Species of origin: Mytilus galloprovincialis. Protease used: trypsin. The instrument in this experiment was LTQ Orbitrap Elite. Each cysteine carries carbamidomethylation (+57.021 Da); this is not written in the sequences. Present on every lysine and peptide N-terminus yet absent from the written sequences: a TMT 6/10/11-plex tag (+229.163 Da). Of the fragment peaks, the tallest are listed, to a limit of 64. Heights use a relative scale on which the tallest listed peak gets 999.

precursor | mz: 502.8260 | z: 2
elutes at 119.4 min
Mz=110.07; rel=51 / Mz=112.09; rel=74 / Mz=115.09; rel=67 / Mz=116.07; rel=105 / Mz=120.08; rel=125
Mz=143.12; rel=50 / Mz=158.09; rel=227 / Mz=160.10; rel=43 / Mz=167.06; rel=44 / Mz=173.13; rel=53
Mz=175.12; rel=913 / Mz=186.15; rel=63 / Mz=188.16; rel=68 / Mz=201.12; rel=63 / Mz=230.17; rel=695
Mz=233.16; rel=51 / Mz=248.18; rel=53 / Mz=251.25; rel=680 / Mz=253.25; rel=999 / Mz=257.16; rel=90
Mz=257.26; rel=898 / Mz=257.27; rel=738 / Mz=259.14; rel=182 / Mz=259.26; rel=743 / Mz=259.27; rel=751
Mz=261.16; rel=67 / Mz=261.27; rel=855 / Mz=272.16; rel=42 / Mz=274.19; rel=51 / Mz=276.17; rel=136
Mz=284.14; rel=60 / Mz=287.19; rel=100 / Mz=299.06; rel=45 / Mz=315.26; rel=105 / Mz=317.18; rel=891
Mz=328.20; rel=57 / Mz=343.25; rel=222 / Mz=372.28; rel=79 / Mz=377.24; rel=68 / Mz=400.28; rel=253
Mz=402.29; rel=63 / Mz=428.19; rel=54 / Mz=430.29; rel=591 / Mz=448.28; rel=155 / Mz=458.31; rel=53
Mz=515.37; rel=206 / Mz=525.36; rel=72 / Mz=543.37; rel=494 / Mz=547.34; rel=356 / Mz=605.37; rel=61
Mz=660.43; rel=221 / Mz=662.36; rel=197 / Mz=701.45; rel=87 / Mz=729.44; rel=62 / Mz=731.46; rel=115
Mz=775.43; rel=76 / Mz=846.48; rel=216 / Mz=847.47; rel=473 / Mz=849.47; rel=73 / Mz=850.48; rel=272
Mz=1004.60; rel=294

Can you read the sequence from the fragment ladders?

The neutral mass of the precursor (m/z 502.8260, 2+) is 1003.637 Da.

Here is the y series, read from the C-terminus and starting from water plus a proton (19.018):
y1 175.12: +156.10 = R
y2 274.19: +99.07 = V
y4 458.31: +184.12 = a mass that would fit A + L/I
y5 605.37: +147.06 = F
Final y -> MH+: 399.27 = a mass that would fit A + V, or G + L/I, after taking off the terminal +229.16

From the N-terminus, the b series, with one proton (1.007) as its origin:
b1 287.19: +286.18 = G with the terminal +229.16
b2 400.28: +113.09 = L/I
b3 547.34: +147.06 = F
b4 660.43: +113.09 = L/I
b5 731.46: +71.03 = A
MH+ minus water minus the last b ion: 255.17 = a mass that would fit R + V

Peptide matched to the spectrum: GIFLAVR, computed mass 1003.638 Da. Caveat: nothing in these steps tells L from I.

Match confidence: firm, 98%
Identified fragments: 112.09 [immonium R-NH3], 120.08 [immonium F], 158.09 [y1-NH3], 175.12 [y1], 230.17 [intact tag], 257.16 [y2-NH3], 274.19 [y2], 287.19 [b1], 328.20 [y3-NH3], 372.28 [a2], 400.28 [b2], 458.31 [y4], 547.34 [b3], 605.37 [y5], 660.43 [b4], 731.46 [b5]